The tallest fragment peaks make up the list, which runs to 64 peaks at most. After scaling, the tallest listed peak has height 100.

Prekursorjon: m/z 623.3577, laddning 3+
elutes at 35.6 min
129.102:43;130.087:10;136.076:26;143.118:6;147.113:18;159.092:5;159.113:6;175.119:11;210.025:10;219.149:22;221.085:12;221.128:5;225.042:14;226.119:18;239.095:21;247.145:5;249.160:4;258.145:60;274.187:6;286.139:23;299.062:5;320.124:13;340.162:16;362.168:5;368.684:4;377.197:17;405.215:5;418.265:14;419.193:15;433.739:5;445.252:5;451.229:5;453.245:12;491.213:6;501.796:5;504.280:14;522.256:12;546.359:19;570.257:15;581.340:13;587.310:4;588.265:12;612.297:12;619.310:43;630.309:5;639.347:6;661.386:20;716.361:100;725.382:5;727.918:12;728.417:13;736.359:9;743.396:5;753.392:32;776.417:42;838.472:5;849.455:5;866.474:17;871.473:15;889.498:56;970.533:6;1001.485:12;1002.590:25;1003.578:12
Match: [Carbamidomethyl]-DLKPQNLLIDDKGTIK
Est. probability: 40%
Alternatives: D[Carbamidomethyl]LKPQNLLIDDKGTIK 25%; something unlisted 35%
Fragment ions (best match): 129.102 (y1-18), 130.087 (y1-17), 147.113 (y1), 226.119 (internal PQ), 247.145 (b4-18(2+)), 258.145 (a2), 286.139 (b2), 340.162 (internal PQN), 368.684 (b6-17(2+)), 377.197 (b6(2+)), 418.265 (y4), 433.739 (b7(2+)), 445.252 (y8(2+)), 453.245 (internal PQNL), 501.796 (y9(2+)), 546.359 (y5), 639.347 (b5), 661.386 (y6), 727.918 (y13(2+)), 728.417 (y13(2+) isotope), 736.359 (b6-17), 753.392 (b6), 776.417 (y7), 849.455 (b7-17), 866.474 (b7), 871.473 (y8-18), 889.498 (y8), 1002.590 (y9)

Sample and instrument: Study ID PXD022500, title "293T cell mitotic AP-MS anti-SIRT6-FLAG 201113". The sample originates from Homo sapiens. The peptides result from digestion with trypsin. Acquired on Q Exactive HF with HCD.